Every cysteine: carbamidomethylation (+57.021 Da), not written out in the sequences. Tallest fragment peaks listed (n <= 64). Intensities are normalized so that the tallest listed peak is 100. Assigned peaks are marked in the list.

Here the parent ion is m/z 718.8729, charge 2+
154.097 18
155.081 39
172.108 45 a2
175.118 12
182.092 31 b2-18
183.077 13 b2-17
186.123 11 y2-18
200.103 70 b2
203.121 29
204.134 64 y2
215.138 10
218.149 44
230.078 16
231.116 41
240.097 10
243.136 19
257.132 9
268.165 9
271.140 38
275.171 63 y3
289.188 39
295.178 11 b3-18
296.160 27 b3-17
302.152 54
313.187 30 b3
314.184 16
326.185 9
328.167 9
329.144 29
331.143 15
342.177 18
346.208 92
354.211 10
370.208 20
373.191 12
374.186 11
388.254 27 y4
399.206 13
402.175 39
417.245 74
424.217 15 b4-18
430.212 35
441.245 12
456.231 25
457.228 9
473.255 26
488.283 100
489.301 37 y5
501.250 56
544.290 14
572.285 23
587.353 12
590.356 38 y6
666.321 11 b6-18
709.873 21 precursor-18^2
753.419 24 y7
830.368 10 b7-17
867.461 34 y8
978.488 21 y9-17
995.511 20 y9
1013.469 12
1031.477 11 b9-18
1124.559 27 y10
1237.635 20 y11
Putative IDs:
#1 QALEQNYTTLAGK (0.99)
Modifications: none; Elemental formula: C62H101N17O22; Precursor error: +0.4 ppm; Matched intensity: 39%; Bonds covered: 10 of 12; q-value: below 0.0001; Observed mass: 1435.731 Da

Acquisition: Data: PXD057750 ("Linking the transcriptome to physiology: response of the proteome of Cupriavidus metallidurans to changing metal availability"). The material is from Cupriavidus metallidurans CH34. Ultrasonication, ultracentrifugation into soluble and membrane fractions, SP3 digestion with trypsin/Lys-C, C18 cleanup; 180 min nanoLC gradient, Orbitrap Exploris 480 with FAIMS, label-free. Sample conditions: medium: Tris-buffered mineral salt medium with sodium gluconate. The protein sample was treated with trypsin for digestion. The measurements used Orbitrap Exploris 480 as the mass spectrometer and HCD for fragmentation.